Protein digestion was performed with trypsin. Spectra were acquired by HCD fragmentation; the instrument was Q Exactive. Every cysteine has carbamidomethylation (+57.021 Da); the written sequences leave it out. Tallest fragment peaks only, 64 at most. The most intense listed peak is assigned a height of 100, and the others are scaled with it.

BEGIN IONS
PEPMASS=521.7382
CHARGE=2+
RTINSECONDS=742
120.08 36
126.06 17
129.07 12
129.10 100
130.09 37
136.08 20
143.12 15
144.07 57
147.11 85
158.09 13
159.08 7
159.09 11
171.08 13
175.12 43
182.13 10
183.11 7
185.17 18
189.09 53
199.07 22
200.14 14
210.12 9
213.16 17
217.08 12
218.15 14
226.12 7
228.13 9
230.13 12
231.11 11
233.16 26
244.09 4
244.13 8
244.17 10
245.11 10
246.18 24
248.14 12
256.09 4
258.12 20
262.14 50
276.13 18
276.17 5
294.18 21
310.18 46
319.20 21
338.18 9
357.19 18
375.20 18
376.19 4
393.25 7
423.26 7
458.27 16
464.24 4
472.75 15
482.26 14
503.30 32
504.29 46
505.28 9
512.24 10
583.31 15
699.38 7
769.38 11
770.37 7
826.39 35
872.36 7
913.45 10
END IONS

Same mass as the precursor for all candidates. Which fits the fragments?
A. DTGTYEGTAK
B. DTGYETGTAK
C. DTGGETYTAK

DTGGETYTAK (C). Matches (b and y ions) = 6 for A, 6 for B and 8 for C.

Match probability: 99%
Peak identities:
- 129.10: y1-H2O
- 130.09: y1-NH3
- 136.08: immonium Y
- 147.11: y1
- 189.09: a2
- 199.07: b2-H2O
- 200.14: y2-H2O
- 217.08: b2
- 218.15: y2
- 244.09: int. GGE
- 256.09: b3-H2O
- 319.20: y3
- 376.19: y7-H2O++
- 482.26: y4
- 583.31: y5
- 769.38: y7
- 826.39: y8